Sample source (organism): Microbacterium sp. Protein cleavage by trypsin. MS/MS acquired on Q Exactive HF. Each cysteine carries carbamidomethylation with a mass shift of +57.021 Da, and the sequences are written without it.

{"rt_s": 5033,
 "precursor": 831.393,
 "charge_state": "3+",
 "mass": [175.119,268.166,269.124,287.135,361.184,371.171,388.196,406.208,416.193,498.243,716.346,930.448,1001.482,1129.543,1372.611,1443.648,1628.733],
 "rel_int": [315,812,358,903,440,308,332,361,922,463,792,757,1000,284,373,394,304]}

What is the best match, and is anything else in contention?
* AGGTFPAVYNAANEQAVDAFHEGR, 99%

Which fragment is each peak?
175.119 is y(1) | 268.166 is internal-PAV | 269.124 is b(4)-18 | 287.135 is b(4) | 361.184 is y(3) | 371.171 is internal-NAAN | 416.193 is y(7)^2 | 498.243 is y(4) | 716.346 is y(6) | 930.448 is y(8) | 1001.482 is y(9) | 1129.543 is y(10) | 1372.611 is y(12) | 1443.648 is y(13) | 1628.733 is y(15)

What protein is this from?
1-deoxy-D-xylulose 5-phosphate reductoisomerase (dxr, A0AAD3X6X4, Microbacterium maritypicum), residues 291 to 314.

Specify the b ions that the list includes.
b4.

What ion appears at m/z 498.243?
Peak m/z 498.243 -> y(4): the last 4 residues (HEGR), charge 1+.